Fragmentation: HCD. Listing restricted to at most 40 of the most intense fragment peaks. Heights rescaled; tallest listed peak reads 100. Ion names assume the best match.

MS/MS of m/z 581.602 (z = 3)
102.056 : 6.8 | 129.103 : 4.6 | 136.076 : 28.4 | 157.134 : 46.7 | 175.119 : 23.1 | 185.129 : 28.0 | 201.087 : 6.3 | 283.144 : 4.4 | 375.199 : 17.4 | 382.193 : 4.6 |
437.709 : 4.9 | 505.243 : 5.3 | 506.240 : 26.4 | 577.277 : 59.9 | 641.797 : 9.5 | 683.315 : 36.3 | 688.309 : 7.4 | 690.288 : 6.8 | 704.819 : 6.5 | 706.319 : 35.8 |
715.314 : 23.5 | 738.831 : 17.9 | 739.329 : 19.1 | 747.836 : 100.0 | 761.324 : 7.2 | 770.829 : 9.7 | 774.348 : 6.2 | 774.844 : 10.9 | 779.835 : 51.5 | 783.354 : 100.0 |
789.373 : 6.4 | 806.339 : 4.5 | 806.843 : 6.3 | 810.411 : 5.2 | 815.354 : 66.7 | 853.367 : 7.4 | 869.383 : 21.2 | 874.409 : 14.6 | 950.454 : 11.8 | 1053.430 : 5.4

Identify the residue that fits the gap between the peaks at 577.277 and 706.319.
The match is glutamate (E): gap 129.042, residue mass 129.043.

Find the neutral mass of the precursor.
1741.784 Da, which is the difference m/z − 1.00728 multiplied by 3.

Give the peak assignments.
175.119 -> y1 | 375.199 -> y3 | 506.240 -> y4 | 577.277 -> y5 | 706.319 -> y6 | 869.383 -> y7 | 641.797 -> y10++ | 715.314 -> y11++ | 779.835 -> y12++ | 815.354 -> y13++ | 185.129 -> b2 | 874.409 -> b7 | 437.709 -> b7++ | 688.309 -> y6-H2O | 683.315 -> y11-CH4SO++ | 747.836 -> y12-CH4SO++ | 770.829 -> y12-H2O++ | 783.354 -> y13-CH4SO++ | 806.843 -> y13-NH3++ | 810.411 -> b7-CH4SO | 157.134 -> a2 | 201.087 -> internal AE | 102.056 -> imm(E) | 136.076 -> imm(Y)

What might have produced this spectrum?
LAEM(+15.99)REQYEAMAER, probability 99%

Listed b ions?
b2 and b7.

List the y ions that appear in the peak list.
y1, y3, y4, y5, y6, y7, y10, y11, y12 and y13.

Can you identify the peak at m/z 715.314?
The peak at m/z 715.314 comes from y11++, that is, the last 11 residues (MREQYEAMAER), charge 2+.

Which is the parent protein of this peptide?
Keratin, type I cytoskeletal 13 (KRT13, P13646), residues 274 to 287.